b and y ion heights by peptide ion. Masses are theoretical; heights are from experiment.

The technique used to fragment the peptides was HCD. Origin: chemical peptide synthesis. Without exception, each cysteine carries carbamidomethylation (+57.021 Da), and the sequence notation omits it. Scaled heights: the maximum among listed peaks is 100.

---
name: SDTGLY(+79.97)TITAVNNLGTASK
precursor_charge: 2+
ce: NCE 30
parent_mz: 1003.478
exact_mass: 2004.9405
peaks:
  234.145: 7  # y(2)
  305.182: 6  # y(3)
  406.230: 5  # y(4)
  463.251: 33  # y(5)
  474.219: 21  # b(5)
  576.335: 10  # y(6)
  690.378: 8  # y(7)
  717.249: 11  # b(6)
  804.421: 53  # y(8)
  818.297: 7  # b(7)
  903.489: 38  # y(9)
  974.527: 55  # y(10)
  1075.574: 100  # y(11)
  1188.658: 25  # y(12)
  1289.706: 44  # y(13)
  1532.736: 23  # y(14)

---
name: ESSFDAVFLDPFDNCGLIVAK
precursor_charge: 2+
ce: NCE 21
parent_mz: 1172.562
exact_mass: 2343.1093
peaks:
  147.113: 6  # y(1)
  218.150: 24  # y(2)
  317.218: 29  # y(3)
  430.302: 14  # y(4)
  566.209: 8  # b(5)
  600.408: 6  # y(6)
  637.246: 16  # b(6)
  736.315: 59  # b(7)
  760.439: 4  # y(7)
  874.482: 6  # y(8)
  883.383: 22  # b(8)
  989.508: 6  # y(9)
  996.467: 35  # b(9)
  1064.525: 4  # y(19)^2
  1111.494: 45  # b(10)
  1136.577: 4  # y(10)
  1233.630: 100  # y(11)
  1348.657: 75  # y(12)
  1461.741: 33  # y(13)
  1470.642: 2  # b(13)
  1608.809: 61  # y(14)
  1707.877: 8  # y(15)
  1778.915: 4  # y(16)
  1914.821: 2  # b(17)

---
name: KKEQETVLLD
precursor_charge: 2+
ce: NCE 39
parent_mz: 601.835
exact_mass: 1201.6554
peaks:
  134.045: 19  # y(1)
  247.129: 100  # y(2)
  257.197: 28  # b(2)
  360.213: 2  # y(3)
  372.698: 11  # b(6)^2
  386.240: 8  # b(3)
  422.232: 11  # b(7)^2
  478.774: 4  # b(8)^2
  514.298: 11  # b(4)
  643.341: 30  # b(5)
  744.389: 39  # b(6)
  843.457: 73  # b(7)
  956.541: 51  # b(8)

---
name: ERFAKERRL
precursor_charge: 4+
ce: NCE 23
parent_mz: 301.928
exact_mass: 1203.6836
peaks:
  222.656: 11  # y(3)^2
  258.164: 6  # y(6)^3
  286.151: 18  # b(2)
  287.177: 35  # y(4)^2
  307.187: 11  # y(7)^3
  351.224: 100  # y(5)^2
  358.537: 31  # b(8)^3
  359.221: 45  # y(8)^3
  386.743: 66  # y(6)^2
  433.219: 15  # b(3)
  459.251: 2  # b(7)^2
  460.277: 23  # y(7)^2
  504.257: 3  # b(4)

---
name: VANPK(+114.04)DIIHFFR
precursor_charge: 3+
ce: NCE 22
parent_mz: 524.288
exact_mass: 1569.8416
peaks:
  171.113: 21  # b(2)
  285.156: 17  # b(3)
  303.661: 4  # y(4)^2
  416.745: 5  # y(6)^2
  469.256: 3  # y(3)
  474.259: 1  # y(7)^2
  595.327: 3  # y(8)^2
  606.315: 4  # y(4)
  643.854: 100  # y(9)^2
  700.875: 77  # y(10)^2
  719.399: 2  # y(5)
  736.394: 25  # y(11)^2
  739.373: 2  # b(6)
  947.510: 1  # y(7)

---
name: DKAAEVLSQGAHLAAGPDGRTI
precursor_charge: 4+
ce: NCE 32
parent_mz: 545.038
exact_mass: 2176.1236
peaks:
  132.102: 22  # y(1)
  329.680: 100  # y(6)^2
  358.190: 22  # y(7)^2
  446.272: 33  # y(4)
  471.748: 33  # b(9)^2
  515.246: 22  # b(5)
  561.299: 78  # y(5)
  604.307: 22  # b(12)^2
  614.314: 56  # b(6)
  618.328: 22  # y(13)^2
  658.352: 22  # y(6)
  696.367: 22  # b(14)^2
  715.373: 11  # y(7)
  725.873: 44  # y(15)^2
  786.410: 11  # y(8)